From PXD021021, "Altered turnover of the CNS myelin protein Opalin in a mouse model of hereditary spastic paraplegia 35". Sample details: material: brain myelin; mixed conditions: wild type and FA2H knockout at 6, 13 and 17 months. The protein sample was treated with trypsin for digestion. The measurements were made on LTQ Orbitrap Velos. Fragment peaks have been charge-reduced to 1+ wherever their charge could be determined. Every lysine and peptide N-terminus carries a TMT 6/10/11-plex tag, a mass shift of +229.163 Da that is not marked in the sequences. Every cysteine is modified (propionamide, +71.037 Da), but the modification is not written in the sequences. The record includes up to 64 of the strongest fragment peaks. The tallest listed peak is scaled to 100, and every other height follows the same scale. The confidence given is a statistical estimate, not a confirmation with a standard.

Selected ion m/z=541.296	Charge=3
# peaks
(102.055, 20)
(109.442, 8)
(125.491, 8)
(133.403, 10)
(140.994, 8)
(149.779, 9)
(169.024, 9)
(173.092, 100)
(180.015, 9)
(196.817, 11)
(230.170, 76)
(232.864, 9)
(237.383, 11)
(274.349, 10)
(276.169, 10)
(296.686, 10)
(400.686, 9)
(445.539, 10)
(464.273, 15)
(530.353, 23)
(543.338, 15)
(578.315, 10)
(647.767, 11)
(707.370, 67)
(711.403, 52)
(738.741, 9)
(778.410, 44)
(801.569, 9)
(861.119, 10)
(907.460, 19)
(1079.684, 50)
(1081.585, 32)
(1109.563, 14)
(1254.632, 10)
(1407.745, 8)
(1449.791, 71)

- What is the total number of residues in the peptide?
  It has 11 residues.

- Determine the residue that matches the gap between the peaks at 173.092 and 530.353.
  The observed gap, 357.261, agrees with the residue mass of lysine (K) with a TMT 6/10/11-plex tag, 357.258.

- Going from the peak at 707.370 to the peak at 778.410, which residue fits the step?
  The spacing of 71.040 matches alanine (A), whose residue mass is 71.037.

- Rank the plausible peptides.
  FSWGAEGQKPG
Confidence: 0.99
Could also be: none

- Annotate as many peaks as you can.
  imm(E) at 102.055, y2 at 173.092, cleaved tag at 230.170, b2 at 464.273, y3 at 530.353, b4 at 707.370, b5 at 778.410, b6 at 907.460, b9 at 1449.791